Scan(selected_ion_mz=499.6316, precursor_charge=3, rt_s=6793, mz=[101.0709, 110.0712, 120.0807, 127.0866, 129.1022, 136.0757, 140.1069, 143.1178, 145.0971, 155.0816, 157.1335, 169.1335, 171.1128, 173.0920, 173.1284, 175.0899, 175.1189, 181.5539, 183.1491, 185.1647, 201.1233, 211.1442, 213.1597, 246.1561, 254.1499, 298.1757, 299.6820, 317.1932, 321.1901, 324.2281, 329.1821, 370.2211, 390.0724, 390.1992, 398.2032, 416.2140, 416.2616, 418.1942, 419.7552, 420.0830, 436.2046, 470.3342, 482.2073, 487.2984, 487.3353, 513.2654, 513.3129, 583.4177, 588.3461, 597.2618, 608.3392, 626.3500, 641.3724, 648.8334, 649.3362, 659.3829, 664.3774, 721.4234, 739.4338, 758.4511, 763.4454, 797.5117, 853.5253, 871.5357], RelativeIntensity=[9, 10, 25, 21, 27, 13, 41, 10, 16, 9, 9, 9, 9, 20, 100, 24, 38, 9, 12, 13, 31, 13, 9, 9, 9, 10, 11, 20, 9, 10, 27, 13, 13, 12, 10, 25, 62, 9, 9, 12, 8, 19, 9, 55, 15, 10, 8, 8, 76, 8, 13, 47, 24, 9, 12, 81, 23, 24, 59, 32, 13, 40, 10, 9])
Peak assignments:
y1: 175.1189
y2: 246.1561
y3: 317.1932
y4: 416.2616
y5: 487.2984
y6: 588.3461
y7: 659.3829
y8: 758.4511
y9: 871.5357
b3: 329.1821
b4: 416.2140
b5: 513.2654
b6: 626.3500
b7: 739.4338
b7++: 370.2211
b8++: 419.7552
y7-H2O: 641.3724
y7-H2O++: 321.1901
y9-H2O: 853.5253
b4-H2O: 398.2032
b6-H2O: 608.3392
b7-H2O: 721.4234
VA-CO internal: 143.1178
AT-CO internal: 145.0971
AT-H2O internal: 155.0816
VA internal: 171.1128
AT internal: 173.0920
PI-CO internal: 183.1491
LV-CO internal: 185.1647
PI internal: 211.1442
LV internal: 213.1597
SPI internal: 298.1757
PIL internal: 324.2281
Peptide: SGK(prop)SPILVATAVAAR
Chance of being right: 0.65
Other candidates: other, probability 0.35

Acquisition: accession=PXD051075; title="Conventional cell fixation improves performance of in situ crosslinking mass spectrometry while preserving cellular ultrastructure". Organisms in this study: Escherichia coli and Homo sapiens. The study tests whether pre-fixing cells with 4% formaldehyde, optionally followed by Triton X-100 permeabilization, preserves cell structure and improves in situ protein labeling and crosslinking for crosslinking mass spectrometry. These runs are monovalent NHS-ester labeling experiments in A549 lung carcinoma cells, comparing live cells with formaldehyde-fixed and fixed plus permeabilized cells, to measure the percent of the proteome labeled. Digestion protease: trypsin. Instrument and fragmentation method: Orbitrap Eclipse, HCD.